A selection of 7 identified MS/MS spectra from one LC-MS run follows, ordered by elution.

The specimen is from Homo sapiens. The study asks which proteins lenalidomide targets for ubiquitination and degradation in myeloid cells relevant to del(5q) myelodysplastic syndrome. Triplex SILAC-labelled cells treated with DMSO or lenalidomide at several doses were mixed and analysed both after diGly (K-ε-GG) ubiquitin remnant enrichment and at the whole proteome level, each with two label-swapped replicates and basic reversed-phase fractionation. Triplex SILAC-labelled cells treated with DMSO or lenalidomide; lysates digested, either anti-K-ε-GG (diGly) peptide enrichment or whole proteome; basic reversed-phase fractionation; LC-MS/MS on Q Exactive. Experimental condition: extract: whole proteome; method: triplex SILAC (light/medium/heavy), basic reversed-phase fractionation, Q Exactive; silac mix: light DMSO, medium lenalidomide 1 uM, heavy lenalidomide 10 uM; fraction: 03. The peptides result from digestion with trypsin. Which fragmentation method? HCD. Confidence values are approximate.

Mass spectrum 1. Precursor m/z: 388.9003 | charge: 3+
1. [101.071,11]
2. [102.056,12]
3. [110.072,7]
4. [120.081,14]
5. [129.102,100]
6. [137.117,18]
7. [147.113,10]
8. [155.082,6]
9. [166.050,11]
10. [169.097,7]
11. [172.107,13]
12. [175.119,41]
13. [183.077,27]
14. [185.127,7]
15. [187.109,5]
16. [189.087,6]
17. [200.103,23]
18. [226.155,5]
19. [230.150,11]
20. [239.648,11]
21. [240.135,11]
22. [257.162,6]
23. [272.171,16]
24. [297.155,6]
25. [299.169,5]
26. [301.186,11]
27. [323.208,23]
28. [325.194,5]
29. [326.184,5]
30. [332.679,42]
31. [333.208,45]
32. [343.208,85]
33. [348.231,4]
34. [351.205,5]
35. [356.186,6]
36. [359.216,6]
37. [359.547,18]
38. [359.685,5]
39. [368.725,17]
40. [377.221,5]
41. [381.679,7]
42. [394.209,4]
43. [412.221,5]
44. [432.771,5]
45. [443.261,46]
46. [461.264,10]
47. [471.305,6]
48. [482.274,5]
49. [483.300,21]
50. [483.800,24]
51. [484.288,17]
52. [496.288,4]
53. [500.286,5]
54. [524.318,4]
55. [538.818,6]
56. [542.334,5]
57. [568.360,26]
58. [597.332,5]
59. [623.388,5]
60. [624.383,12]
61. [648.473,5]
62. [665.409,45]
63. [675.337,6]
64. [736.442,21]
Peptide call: AQTKAPPKPAR - firm
Calculated mass: 1163.6775 Da
Mass error: +1.4 ppm
Organism: Homo sapiens
Fragment annotation:
| m/z | ion |
|---|---|
| 343.208 | y3 |
| 333.208 | y6++ |
| 665.409 | y6 |
| 175.119 | y1 |
| 183.077 | b2-NH3 |
| 568.360 | y5 |
| 483.800 | y9++ 13C |
| 200.103 | b2 |
| 323.208 | int. PPK |
| 736.442 | y7 |
| 483.300 | y9++ |
| 368.725 | y7++ |
| 172.107 | y3++ |
| 230.150 | int. TK |
| 101.071 | immonium Q |
| 301.186 | int. TKA |
| 169.097 | int. AP |
| 471.305 | y4 |
| 538.818 | y10-NH3++ |
| 432.771 | y8++ |
| 226.155 | int. PK |
| 500.286 | b5 |
| 482.274 | b5-H2O |
| 299.169 | b6++ |
| 326.184 | y3-NH3 |
| 412.221 | b4-NH3 |
| 597.332 | b6 |

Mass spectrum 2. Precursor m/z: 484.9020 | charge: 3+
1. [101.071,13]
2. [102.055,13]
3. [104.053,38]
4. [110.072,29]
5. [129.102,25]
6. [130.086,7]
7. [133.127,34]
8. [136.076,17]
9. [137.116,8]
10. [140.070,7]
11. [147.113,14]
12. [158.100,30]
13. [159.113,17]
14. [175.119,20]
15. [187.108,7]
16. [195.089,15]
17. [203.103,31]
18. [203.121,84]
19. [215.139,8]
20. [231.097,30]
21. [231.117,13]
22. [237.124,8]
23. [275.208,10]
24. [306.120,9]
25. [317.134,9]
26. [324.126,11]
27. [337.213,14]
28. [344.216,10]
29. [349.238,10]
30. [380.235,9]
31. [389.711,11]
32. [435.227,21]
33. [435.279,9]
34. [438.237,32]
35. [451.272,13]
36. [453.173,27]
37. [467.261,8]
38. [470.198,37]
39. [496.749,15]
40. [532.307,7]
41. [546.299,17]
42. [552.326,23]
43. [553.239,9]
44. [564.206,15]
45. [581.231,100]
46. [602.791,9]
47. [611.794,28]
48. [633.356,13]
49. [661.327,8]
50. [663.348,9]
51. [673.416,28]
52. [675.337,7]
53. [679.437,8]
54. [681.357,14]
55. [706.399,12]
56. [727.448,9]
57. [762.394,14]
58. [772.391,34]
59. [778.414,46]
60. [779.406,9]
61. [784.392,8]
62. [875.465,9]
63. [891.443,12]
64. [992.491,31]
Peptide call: MVTETEETQEKK - firm
Calculated mass: 1451.6814 Da
Mass error: +1.9 ppm
Organism: Homo sapiens
Fragment annotation:
| m/z | ion |
|---|---|
| 203.121 | a2 |
| 104.053 | immonium M |
| 992.491 | y8 |
| 611.794 | y10++ |
| 129.102 | y1-H2O |
| 496.749 | y8++ |
| 762.394 | y6 |
| 147.113 | y1 |
| 101.071 | immonium Q |
| 231.117 | b2 |
| 102.055 | immonium E |
| 633.356 | y5 |
| 891.443 | y7 |
| 275.208 | y2 |
| 602.791 | y10-H2O++ |
| 661.327 | y11++ |
| 532.307 | y4 |
| 130.086 | y1-NH3 |

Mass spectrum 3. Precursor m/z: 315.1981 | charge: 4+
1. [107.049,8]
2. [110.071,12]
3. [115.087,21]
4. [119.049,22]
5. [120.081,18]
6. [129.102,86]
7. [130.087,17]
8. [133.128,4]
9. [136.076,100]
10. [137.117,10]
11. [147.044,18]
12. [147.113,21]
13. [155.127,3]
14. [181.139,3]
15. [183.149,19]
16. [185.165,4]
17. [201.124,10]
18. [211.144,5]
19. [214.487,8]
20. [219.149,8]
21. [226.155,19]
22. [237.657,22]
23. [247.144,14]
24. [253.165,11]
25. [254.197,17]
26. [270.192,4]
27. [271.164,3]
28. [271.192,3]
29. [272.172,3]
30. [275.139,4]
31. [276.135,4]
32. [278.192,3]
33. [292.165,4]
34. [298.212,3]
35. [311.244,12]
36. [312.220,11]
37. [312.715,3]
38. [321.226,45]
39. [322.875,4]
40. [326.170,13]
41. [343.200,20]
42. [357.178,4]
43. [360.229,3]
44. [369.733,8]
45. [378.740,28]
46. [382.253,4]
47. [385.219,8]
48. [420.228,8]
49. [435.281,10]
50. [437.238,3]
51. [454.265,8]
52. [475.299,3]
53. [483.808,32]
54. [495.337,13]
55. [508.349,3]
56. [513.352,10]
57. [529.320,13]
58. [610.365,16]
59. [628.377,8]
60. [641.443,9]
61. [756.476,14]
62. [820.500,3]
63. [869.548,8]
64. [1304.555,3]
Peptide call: YKPLDLRPKK - firm
Calculated mass: 1256.7605 Da
Mass error: +2.2 ppm
Organism: Homo sapiens
Fragment annotation:
| m/z | ion |
|---|---|
| 136.076 | immonium Y |
| 129.102 | y1-H2O |
| 321.226 | y5++ |
| 483.808 | y8++ |
| 378.740 | y6++ |
| 147.113 | y1 |
| 130.087 | y1-NH3 |
| 756.476 | y6 |
| 495.337 | int. LRPK |
| 326.170 | int. PLD |
| 435.281 | y7++ |
| 641.443 | y5 |
| 214.487 | y5+++ |
| 869.548 | y7 |
| 454.265 | int. KPLD |
| 369.733 | y6-H2O++ |
| 385.219 | int. DLR |
| 382.253 | int. RPK |
| 292.165 | b2 |
| 322.875 | y8+++ |
| 275.139 | b2-NH3 |
| 312.715 | y5-NH3++ |
| 475.299 | y8-NH3++ |

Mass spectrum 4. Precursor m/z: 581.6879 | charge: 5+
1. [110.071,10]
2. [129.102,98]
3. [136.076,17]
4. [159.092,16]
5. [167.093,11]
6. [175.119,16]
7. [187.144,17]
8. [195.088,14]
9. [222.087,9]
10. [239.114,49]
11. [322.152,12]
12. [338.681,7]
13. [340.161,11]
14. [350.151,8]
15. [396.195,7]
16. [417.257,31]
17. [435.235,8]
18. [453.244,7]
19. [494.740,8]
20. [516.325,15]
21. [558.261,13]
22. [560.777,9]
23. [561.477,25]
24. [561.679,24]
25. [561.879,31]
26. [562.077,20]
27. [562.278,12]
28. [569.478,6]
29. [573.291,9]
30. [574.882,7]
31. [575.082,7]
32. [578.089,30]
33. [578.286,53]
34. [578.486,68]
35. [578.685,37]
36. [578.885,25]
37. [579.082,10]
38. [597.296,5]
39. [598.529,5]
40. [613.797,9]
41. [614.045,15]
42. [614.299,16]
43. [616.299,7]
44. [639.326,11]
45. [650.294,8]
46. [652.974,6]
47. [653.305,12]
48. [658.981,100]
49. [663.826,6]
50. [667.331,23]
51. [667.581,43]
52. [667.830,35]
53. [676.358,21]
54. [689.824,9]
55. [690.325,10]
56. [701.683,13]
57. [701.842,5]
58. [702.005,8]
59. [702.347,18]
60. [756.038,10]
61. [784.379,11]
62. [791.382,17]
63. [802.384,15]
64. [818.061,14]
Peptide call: THTIWYKPVREDEESNKDC(cam)VGGKR - firm
Calculated mass: 2903.3984 Da
Mass error: +1.6 ppm
Organism: Homo sapiens
Fragment annotation:
| m/z | ion |
|---|---|
| 658.981 | y17+++ |
| 578.486 | parent-NH3^5 13C |
| 578.286 | parent-NH3^5 |
| 239.114 | b2 |
| 578.685 | parent-NH3^5 13C2 |
| 417.257 | y4 |
| 561.879 | y23^5 13C2 |
| 578.089 | parent-H2O^5 |
| 578.885 | parent-NH3^5 13C3 |
| 561.477 | y23^5 |
| 561.679 | y23^5 13C |
| 676.358 | y6 |
| 562.077 | y23^5 13C3 |
| 136.076 | immonium Y |
| 791.382 | y7 |
| 159.092 | immonium W |
| 175.119 | y1 |
| 516.325 | y5 |
| 802.384 | b6 |
| 818.061 | y20+++ |
| 701.683 | y18+++ |
| 322.152 | b3-H2O |
| 340.161 | b3 |
| 784.379 | b6-H2O |
| 639.326 | b5 |
| 756.038 | y19+++ |
| 690.325 | y12++ 13C |
| 110.071 | immonium H |
| 689.824 | y12++ |
| 560.777 | y10++ |
| 435.235 | b4-H2O |
| 350.151 | int. WY |
| 616.299 | y11-H2O++ |
| 338.681 | y6++ |
| 396.195 | y7++ |
| 453.244 | b4 |
| 597.296 | int. PVRED |

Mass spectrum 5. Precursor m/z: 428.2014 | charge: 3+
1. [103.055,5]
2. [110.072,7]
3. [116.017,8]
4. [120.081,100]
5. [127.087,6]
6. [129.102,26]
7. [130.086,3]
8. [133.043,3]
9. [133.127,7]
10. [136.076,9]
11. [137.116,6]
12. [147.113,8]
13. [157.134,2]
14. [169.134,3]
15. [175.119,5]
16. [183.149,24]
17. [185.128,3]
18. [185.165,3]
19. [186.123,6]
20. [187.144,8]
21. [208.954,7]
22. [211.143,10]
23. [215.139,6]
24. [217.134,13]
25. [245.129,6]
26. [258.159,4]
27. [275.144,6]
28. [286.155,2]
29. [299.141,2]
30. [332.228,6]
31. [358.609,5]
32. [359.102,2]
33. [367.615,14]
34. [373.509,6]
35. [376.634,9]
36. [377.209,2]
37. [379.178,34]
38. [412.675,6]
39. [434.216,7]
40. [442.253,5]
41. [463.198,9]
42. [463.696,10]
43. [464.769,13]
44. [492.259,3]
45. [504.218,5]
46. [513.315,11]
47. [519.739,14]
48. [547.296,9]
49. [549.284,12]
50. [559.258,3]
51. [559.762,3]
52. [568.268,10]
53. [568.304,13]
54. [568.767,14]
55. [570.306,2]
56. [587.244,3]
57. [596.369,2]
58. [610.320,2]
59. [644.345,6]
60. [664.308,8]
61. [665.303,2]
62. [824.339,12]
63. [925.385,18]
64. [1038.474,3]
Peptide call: FPLTC(cam)DGC(cam)GKK - firm
Calculated mass: 1281.5846 Da
Mass error: -1.7 ppm
Organism: Homo sapiens
Fragment annotation:
| m/z | ion |
|---|---|
| 120.081 | immonium F |
| 379.178 | y10+++ |
| 129.102 | y1-H2O |
| 183.149 | int. PL-CO |
| 925.385 | y8 |
| 519.739 | y9++ |
| 568.767 | y10++ 13C |
| 217.134 | a2 |
| 824.339 | y7 |
| 549.284 | y5 |
| 463.696 | y8++ 13C |
| 211.143 | int. PL |
| 568.268 | y10++ |
| 463.198 | y8++ |
| 664.308 | y6 |
| 147.113 | y1 |
| 187.144 | int. LT-CO |
| 215.139 | int. LT |
| 412.675 | y7++ |
| 275.144 | y5++ |
| 186.123 | int. GK |
| 332.228 | y3 |
| 245.129 | b2 |
| 130.086 | y1-NH3 |
| 559.762 | y10-H2O++ 13C |
| 1038.474 | y9 |
| 492.259 | y4 |
| 559.258 | y10-H2O++ |
| 133.043 | immonium C(cam) |

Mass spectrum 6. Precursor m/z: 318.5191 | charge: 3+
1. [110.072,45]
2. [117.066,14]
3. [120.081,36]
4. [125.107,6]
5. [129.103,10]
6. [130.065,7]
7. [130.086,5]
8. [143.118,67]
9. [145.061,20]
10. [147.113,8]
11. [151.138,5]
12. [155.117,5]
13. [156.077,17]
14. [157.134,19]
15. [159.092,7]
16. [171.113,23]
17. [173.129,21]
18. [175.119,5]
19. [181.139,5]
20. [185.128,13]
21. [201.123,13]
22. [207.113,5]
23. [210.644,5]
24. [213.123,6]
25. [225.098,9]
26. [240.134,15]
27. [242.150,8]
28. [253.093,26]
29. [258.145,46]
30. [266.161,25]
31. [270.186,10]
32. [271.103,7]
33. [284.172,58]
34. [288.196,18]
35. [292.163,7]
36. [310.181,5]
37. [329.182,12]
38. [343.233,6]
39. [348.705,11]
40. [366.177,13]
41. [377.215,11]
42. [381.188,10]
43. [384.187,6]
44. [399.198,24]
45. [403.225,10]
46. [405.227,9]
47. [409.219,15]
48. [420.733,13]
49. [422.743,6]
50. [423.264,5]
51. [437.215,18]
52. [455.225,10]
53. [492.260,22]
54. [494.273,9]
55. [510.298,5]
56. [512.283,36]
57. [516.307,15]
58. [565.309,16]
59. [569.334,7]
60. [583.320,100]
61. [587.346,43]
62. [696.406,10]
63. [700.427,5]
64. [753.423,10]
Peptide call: LSGLALDHK - firm
Calculated mass: 952.5342 Da
Mass error: +1.4 ppm
Organism: Homo sapiens
Fragment annotation:
| m/z | ion |
|---|---|
| 583.320 | y5 |
| 143.118 | int. GL-CO |
| 284.172 | y2 |
| 258.145 | b3 |
| 110.072 | immonium H |
| 512.283 | y4 |
| 253.093 | int. DH |
| 266.161 | y2-H2O |
| 399.198 | y3 |
| 171.113 | int. GL |
| 173.129 | a2 |
| 145.061 | int. SG |
| 157.134 | int. LA-CO |
| 437.215 | int. ALDH |
| 565.309 | y5-H2O |
| 240.134 | b3-H2O |
| 117.066 | int. SG-CO |
| 185.128 | int. LA |
| 420.733 | y8++ |
| 366.177 | int. LDH |
| 201.123 | b2 |
| 329.182 | int. SGLA |
| 348.705 | y6++ |
| 377.215 | y7++ |
| 381.188 | y3-H2O |
| 696.406 | y6 |
| 129.103 | y1-H2O |
| 753.423 | y7 |
| 494.273 | y4-H2O |
| 225.098 | int. DH-CO |
| 147.113 | y1 |
| 242.150 | int. GLA |
| 292.163 | y5++ |
| 130.086 | y1-NH3 |

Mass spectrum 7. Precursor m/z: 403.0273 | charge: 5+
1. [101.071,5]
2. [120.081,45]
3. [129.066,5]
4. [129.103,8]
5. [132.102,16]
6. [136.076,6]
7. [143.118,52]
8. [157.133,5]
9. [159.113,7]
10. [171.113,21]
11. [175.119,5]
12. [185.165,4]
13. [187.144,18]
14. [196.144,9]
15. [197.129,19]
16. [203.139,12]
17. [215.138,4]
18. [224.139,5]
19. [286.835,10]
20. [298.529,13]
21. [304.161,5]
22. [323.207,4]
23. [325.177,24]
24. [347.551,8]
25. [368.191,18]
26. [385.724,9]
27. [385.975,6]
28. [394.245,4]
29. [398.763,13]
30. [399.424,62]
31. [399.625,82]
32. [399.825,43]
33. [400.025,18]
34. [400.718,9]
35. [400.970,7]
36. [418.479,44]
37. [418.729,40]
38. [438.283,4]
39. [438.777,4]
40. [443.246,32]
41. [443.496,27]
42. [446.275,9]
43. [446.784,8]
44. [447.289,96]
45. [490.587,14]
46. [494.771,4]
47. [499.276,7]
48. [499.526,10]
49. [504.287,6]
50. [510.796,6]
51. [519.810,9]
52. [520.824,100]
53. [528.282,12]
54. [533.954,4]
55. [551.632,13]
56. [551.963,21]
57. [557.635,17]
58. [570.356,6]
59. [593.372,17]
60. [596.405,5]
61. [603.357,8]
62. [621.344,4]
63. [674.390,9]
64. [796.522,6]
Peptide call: QLVALLRDEDRLREER - good
Calculated mass: 2010.0970 Da
Mass error: +1.5 ppm
Organism: Homo sapiens
Fragment annotation:
| m/z | ion |
|---|---|
| 399.625 | parent-NH3^5 |
| 399.424 | parent-H2O^5 |
| 399.825 | parent-NH3^5 13C |
| 325.177 | y7+++ |
| 400.025 | parent-NH3^5 13C2 |
| 368.191 | y8+++ |
| 557.635 | y13+++ |
| 286.835 | y6+++ |
| 446.275 | b8-H2O++ |
| 510.796 | b9-H2O++ |
| 101.071 | a1 |
| 224.139 | b2-H2O |
| 304.161 | y2 |
| 175.119 | y1 |
| 394.245 | b4-H2O |
| 533.954 | y12+++ |
| 323.207 | b3-H2O |